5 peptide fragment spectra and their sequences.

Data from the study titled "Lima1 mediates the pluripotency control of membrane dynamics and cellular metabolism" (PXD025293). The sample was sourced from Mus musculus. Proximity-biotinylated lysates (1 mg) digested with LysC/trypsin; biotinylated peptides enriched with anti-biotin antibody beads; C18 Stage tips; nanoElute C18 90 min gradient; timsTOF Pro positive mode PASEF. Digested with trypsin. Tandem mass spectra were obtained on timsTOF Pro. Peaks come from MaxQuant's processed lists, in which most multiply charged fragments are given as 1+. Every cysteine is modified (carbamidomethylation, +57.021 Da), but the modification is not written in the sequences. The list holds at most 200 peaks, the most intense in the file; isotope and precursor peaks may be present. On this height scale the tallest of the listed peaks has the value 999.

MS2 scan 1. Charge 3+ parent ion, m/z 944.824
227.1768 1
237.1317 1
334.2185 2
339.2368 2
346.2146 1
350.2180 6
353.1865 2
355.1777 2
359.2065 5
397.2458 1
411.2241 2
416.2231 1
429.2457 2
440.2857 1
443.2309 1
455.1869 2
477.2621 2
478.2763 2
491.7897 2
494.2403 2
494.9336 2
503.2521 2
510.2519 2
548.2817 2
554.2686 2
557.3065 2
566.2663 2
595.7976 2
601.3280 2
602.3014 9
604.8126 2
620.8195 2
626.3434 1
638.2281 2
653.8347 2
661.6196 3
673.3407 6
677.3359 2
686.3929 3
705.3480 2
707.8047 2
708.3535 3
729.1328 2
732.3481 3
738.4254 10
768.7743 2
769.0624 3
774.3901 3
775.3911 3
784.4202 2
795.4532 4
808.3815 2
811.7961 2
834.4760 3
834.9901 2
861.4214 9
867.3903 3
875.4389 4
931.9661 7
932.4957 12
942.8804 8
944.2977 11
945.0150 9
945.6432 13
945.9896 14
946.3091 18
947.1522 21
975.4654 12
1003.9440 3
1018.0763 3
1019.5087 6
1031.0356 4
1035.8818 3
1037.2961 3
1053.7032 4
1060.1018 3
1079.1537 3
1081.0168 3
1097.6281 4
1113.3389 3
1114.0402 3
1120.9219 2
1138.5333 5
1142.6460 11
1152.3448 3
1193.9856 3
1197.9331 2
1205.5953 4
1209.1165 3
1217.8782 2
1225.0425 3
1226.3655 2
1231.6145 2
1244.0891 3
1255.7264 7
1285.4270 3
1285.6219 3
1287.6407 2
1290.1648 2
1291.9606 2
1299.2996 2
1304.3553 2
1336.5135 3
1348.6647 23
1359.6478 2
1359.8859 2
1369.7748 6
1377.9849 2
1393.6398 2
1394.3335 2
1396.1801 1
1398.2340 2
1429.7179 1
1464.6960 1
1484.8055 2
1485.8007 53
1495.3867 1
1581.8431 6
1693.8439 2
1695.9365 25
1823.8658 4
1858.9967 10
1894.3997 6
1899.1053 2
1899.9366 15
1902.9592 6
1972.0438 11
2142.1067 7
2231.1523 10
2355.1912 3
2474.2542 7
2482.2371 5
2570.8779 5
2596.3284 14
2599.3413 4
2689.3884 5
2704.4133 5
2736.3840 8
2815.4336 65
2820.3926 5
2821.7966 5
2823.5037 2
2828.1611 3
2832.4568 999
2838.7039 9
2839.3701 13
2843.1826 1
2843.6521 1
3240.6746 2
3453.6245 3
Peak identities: 237.1317 b2, 350.2180 b3, 359.2065 y3, 416.2231 y4, 478.2763 b4, 602.3014 y5, 673.3407 y6, 732.3481 y13 2+, 738.4254 b6, 774.3901 y7, 795.4532 b7, 861.4214 y8, 975.4654 y9, 1019.5087 y18 2+, 1138.5333 y10, 1142.6460 b10, 1209.1165 b21 2+, 1255.7264 b11, 1290.1648 y23-NH3 2+, 1348.6647 y12, 1369.7748 b12, 1484.8055 b13, 1581.8431 b14, 1972.0438 b17, 2142.1067 b19-H2O, 2231.1523 b20, 2355.1912 y21, 2474.2542 b22, 2596.3284 y23, 2832.4568 parent
Peptide call: VHLQFLGHPILNDPIYNSTAWGPSR (confidence 90%)
Calculated mass: 2831.4507 Da
Matched intensity: 68%
Backbone bonds with an ion: 18 of 24
Protein's organism: Mus musculus
Residues whose order the peaks leave open: V1-H2, F5-L6, H8-I10, P23-R25

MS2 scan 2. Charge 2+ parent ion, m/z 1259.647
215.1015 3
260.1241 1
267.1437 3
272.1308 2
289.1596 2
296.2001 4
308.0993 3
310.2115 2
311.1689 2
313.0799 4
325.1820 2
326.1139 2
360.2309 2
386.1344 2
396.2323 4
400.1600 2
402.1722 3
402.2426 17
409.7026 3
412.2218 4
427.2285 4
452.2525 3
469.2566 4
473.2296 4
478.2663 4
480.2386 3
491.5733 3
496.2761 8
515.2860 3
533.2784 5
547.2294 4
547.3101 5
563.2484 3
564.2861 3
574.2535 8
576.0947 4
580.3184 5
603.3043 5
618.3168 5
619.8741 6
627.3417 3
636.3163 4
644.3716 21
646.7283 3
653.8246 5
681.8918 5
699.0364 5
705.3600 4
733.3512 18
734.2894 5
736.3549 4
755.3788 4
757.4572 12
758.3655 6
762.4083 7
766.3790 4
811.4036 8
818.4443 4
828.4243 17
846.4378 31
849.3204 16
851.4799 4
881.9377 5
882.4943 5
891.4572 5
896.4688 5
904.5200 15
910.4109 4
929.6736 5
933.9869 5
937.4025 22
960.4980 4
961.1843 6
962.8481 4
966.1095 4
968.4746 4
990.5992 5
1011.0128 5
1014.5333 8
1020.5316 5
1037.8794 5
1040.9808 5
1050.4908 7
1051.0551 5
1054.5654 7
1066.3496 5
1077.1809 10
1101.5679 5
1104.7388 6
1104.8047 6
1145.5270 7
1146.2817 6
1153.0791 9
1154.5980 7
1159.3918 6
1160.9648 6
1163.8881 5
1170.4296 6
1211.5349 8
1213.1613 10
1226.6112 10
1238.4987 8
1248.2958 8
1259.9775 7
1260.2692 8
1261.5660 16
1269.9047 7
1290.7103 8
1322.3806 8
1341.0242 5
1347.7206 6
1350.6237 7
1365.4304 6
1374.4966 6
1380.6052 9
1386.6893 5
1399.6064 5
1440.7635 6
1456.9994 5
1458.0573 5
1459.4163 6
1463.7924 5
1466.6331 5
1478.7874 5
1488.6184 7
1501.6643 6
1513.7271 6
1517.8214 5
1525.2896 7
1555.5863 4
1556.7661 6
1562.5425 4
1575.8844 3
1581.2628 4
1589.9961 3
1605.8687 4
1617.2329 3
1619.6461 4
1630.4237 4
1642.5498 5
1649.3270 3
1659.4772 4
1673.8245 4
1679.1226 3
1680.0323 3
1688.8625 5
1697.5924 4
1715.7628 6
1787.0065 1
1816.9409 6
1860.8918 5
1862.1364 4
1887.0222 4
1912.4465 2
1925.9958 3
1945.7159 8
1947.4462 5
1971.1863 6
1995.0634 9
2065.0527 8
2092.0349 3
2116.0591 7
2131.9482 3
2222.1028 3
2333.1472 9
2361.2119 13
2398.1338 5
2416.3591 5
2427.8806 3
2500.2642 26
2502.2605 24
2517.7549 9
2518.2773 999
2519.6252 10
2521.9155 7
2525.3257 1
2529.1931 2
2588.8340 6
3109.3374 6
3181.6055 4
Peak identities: 272.1308 y2-NH3, 289.1596 y2, 402.2426 y3, 427.2285 b4, 627.3417 y5-NH3, 644.3716 y5, 734.2894 b6, 757.4572 y6, 849.3204 b7, 904.5200 y7, 1101.5679 y18-H2O 2+, 1501.6643 b13, 2092.0349 y17, 2518.2773 parent
Peptide call: IANQCM(+15.99)DPSLQVQLFIEILNR (confidence 85%) or none of these (confidence 15%)
Calculated mass: 2517.2720 Da
Matched intensity: 54%
Backbone bonds with an ion: 9 of 20
Residues whose order the peaks leave open: I1-Q4, C5-M6, P8-Q13, E17-I18, N20-R21

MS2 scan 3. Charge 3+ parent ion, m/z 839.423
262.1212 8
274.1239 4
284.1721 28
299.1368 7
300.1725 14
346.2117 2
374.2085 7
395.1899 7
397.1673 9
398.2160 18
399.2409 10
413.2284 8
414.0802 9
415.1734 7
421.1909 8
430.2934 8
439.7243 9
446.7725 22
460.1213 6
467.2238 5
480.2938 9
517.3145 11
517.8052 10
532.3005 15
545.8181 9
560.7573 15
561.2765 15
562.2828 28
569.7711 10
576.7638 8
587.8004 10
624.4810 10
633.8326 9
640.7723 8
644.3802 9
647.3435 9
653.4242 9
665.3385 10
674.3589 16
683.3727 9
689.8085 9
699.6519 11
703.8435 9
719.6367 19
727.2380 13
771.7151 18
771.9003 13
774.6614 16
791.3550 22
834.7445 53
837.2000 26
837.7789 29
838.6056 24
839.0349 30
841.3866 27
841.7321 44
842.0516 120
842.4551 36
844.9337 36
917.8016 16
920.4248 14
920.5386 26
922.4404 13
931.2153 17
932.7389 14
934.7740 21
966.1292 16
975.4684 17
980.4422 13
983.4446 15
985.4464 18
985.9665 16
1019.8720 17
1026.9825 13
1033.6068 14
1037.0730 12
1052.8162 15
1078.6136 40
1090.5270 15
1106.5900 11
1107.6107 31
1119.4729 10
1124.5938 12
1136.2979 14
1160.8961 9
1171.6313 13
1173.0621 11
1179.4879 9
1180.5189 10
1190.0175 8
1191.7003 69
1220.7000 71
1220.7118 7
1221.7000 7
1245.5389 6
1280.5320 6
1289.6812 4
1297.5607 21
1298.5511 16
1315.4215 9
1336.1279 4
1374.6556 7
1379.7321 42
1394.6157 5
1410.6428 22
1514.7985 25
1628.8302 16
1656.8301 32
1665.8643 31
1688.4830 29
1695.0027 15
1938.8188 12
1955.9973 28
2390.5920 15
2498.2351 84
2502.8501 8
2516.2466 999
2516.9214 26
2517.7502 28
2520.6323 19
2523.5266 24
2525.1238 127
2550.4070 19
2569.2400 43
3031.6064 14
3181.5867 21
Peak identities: 284.1721 y2, 398.2160 y3, 560.7573 y9-NH3 2+, 561.2765 y4, 640.7723 y10-NH3 2+, 644.3802 b5, 674.3589 y5, 771.9003 b11 2+, 920.5386 b7, 1280.5320 y10-NH3, 1297.5607 y10, 1379.7321 b10, 1410.6428 y11, 1656.8301 b12, 1955.9973 b15, 2516.2466 parent
Peptide call: VRKYPYLWLCYNGEIYNHK (confidence 90%)
Calculated mass: 2515.2471 Da
Matched intensity: 39%
Backbone bonds with an ion: 11 of 18
Protein's organism: Mus musculus
Residues whose order the peaks leave open: V1-P5, Y6-L7, G13-E14, H18-K19

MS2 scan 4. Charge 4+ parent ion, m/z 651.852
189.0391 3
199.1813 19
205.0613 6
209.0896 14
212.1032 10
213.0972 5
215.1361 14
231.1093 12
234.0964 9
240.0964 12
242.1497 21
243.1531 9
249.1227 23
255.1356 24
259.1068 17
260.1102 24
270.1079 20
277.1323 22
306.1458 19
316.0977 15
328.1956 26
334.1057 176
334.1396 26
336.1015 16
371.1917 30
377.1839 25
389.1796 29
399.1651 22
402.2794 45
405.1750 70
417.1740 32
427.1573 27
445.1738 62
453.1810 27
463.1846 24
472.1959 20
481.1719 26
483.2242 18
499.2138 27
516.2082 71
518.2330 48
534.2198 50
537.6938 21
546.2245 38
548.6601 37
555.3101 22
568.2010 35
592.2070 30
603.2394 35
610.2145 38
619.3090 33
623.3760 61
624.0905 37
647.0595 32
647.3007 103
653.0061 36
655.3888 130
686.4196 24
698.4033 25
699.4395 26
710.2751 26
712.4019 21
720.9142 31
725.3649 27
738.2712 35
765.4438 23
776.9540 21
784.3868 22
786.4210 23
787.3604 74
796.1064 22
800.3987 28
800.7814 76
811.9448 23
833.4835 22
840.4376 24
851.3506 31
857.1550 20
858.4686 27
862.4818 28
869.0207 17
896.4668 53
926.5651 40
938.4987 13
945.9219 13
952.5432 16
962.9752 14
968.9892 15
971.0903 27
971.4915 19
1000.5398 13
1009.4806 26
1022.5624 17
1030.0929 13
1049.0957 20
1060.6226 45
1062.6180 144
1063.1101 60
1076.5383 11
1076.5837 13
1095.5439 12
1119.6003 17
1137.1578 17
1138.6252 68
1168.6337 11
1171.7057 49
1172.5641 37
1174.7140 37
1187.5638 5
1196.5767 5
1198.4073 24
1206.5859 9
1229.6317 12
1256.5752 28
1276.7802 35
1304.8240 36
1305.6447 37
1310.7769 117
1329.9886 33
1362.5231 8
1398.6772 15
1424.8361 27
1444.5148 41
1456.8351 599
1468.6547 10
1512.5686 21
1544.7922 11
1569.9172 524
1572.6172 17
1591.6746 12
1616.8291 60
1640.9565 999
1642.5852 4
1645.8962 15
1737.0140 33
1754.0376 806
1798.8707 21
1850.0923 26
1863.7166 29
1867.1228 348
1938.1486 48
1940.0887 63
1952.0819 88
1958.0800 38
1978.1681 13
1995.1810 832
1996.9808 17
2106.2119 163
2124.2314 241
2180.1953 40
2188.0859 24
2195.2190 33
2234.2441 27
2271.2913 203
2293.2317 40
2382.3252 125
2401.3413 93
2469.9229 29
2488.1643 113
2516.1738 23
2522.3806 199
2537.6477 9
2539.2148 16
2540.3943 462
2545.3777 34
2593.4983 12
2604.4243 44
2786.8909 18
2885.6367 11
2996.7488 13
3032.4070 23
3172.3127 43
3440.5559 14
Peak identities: 205.0613 b2, 242.1497 int GAI, 243.1531 int GAI M+1, 270.1079 b3-CH4SO, 316.0977 b3-H2O, 334.1057 b3, 334.1396 int FEG, 371.1917 int EGAI, 402.2794 y3, 405.1750 int FEGA, 417.1740 b4-CH4SO, 453.1810 a4, 463.1846 int EFEG, 481.1719 b4, 592.2070 b5-H2O, 603.2394 b6-CH4SO, 610.2145 b5, 655.3888 y11 2+, 710.2751 a7, 738.2712 b7, 776.9540 y13-NH3 2+, 787.3604 b8-CH4SO, 800.7814 y21 3+, 851.3506 b8, 858.4686 y7-NH3, 1062.6180 y19 2+, 1456.8351 y12, 1569.9172 y13, 1640.9565 y14, 1737.0140 y15-NH3, 1754.0376 y15, 1850.0923 y16-NH3, 1867.1228 y16, 1938.1486 y17, 1978.1681 y18-NH3, 1995.1810 y18, 2106.2119 y19-H2O, 2124.2314 y19, 2271.2913 y20, 2382.3252 y21-H2O
Peptide call: GM(+15.99)EFEGAIIALFHLLATRTDKVR (confidence 99%)
Calculated mass: 2603.3894 Da
Matched intensity: 59%
Backbone bonds with an ion: 12 of 22
Protein's organism: Mus musculus
Residues whose order the peaks leave open: G1-M2, H13-D20, K21-R23

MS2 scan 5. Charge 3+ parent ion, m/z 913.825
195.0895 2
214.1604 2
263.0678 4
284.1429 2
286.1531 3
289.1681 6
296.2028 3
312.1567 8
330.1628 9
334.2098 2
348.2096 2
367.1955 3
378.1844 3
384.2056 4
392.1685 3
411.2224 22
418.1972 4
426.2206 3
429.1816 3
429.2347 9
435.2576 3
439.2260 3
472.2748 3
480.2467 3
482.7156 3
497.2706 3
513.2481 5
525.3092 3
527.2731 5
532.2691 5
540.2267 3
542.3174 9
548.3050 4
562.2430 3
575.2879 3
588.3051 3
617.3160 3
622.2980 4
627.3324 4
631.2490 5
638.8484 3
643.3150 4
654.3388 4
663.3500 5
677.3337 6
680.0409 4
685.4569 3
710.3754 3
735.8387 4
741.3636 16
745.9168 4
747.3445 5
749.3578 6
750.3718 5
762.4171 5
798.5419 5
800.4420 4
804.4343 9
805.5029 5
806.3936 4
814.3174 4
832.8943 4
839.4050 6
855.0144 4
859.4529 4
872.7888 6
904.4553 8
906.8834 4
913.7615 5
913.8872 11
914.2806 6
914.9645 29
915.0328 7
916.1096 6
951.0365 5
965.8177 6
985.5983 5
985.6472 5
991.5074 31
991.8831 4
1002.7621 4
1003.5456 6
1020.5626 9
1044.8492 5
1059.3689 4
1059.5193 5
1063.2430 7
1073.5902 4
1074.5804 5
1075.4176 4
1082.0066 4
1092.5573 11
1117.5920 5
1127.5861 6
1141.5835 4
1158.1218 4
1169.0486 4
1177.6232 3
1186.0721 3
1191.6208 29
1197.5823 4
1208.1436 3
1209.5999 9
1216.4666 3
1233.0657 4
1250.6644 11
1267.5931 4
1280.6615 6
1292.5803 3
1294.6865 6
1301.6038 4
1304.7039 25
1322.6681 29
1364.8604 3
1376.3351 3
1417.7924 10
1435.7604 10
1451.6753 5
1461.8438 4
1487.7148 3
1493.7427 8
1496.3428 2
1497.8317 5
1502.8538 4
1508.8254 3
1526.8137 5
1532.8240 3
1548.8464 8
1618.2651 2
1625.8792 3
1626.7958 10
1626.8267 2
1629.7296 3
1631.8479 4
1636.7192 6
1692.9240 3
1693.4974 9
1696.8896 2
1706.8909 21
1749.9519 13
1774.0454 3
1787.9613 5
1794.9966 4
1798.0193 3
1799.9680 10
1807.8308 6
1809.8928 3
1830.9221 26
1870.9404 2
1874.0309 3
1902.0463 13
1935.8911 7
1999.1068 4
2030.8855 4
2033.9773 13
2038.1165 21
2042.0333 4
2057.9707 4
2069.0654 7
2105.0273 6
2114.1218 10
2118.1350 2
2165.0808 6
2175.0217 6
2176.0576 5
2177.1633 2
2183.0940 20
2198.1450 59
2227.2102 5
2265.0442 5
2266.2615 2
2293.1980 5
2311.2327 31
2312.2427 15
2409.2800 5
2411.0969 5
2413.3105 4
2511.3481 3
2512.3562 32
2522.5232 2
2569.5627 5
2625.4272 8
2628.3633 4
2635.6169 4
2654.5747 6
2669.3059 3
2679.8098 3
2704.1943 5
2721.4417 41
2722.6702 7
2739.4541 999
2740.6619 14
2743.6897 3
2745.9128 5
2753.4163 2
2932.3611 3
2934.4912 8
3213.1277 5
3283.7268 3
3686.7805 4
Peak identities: 312.1567 b3-H2O, 330.1628 b3, 411.2224 b4-H2O, 426.2206 y3, 429.2347 b4, 513.2481 y4, 532.2691 b9-H2O 2+, 542.3174 b5, 741.3636 y6, 839.4050 b7, 951.0365 y16 2+, 991.5074 y8, 1092.5573 y9, 1191.6208 y10, 1209.5999 b10, 1294.6865 a11, 1304.7039 y11, 1322.6681 b11, 1417.7924 y12, 1435.7604 b12, 1548.8464 b13, 1787.9613 y15, 1999.1068 b17, 2038.1165 y17, 2114.1218 b18, 2198.1450 y18, 2227.2102 b19, 2311.2327 y19, 2312.2427 y19 M+1, 2511.3481 y21, 2739.4541 parent
Peptide call: DLTVLCHLEQLLLVTHLDLSHNR (confidence 90%)
Calculated mass: 2738.4538 Da
Matched intensity: 61%
Backbone bonds with an ion: 17 of 22
Protein's organism: Mus musculus
Residues whose order the peaks leave open: D1-L2, E9-Q10, H16-L17, H21-R23